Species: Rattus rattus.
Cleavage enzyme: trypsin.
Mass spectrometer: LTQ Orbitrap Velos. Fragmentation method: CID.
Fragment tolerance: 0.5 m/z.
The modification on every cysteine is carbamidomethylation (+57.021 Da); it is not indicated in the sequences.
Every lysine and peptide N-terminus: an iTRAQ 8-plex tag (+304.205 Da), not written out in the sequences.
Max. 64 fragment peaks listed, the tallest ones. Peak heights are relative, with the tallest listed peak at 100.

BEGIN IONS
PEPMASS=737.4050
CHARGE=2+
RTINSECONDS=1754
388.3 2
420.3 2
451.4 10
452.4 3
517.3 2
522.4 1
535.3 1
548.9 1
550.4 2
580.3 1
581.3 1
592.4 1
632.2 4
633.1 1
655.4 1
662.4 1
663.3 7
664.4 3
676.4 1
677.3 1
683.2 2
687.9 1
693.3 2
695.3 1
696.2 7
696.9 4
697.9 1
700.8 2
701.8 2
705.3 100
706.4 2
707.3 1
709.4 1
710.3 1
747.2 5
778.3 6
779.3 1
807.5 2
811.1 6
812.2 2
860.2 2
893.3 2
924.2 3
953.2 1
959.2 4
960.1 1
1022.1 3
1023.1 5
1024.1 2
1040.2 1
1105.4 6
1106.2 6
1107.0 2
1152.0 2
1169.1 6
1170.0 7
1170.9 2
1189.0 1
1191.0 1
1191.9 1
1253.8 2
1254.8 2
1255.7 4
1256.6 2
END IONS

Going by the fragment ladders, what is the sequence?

The precursor is at m/z 737.4050, its charge is 2+, and its neutral mass is 1472.795 Da.

y series | from C-terminus | start H2O + H+ (19.018):
y1 451.4: +432.4 = K(+304.21)
y3 663.3: +211.9 = a gap that could be D + P, or L/I + V
y4 778.3: +115.0 = D
y5 893.3: +115.0 = D
Final y -> MH+: 580.5 = a gap that could be E + F, or E + M(+15.99), or L/I + Y, after taking off the terminal +304.21

b ladder, starting at 1.007 for a proton, read from the N-terminus:
b? 696.2: +695.2 = a gap, left open
b? 811.1: +114.9 = D
b? 924.2: +113.1 = L/I
b? 1023.1: +98.9 = V
Interval from the last b ion to the full peptide (MH+ less H2O): 432.7 = K(+304.21)

Partial sequence: [580.5 Da]DDLVK. Leu and Ile weigh the same, so both are written L.

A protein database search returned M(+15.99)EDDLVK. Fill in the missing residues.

(+304.21)-M(+15.99)E accounts for the 580.5 gap (calc. 580.283).
Total: 1472.801 Da calculated, 1472.795 Da from the precursor.

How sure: very strong, 99%
Assigned peaks: 451.4 (y1), 452.4 (y1 13C), 663.3 (y3), 664.4 (y3 13C), 696.2 (b3), 778.3 (y4), 779.3 (y4 13C), 811.1 (b4), 812.2 (b4 13C), 893.3 (y5), 924.2 (b5), 1023.1 (b6), 1024.1 (b6 13C)